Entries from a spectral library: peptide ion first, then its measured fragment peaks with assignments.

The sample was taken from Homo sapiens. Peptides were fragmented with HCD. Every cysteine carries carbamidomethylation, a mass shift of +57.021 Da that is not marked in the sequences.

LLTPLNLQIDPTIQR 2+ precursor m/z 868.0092
101.07 9 [immonium Q]
110.07 12
120.08 28
129.10 47
133.09 14
136.08 23
159.09 13
159.11 19
173.13 28
175.12 19 [y1]
183.15 17 [internal PL-CO]
187.11 19
193.10 11
199.11 10 [internal TP]
199.18 27 [a2]
201.12 26
211.14 15 [internal PL]
215.14 11 [internal LT]
221.09 15
227.10 13
227.17 38 [b2]
325.19 30 [internal PLN]
328.22 12 [b3]
331.21 11
438.27 11 [internal PLNL]
551.29 12
566.36 11
614.36 100 [y5]
704.40 24 [y12++]
729.39 26 [y6]
754.93 10 [y13++]
842.47 27 [y7]
865.43 11
865.63 9
869.96 14
870.47 11
970.53 34 [y8]
1083.62 19 [y9]
1197.66 20 [y10]
1407.80 18 [y12]
Chance of being right: 99%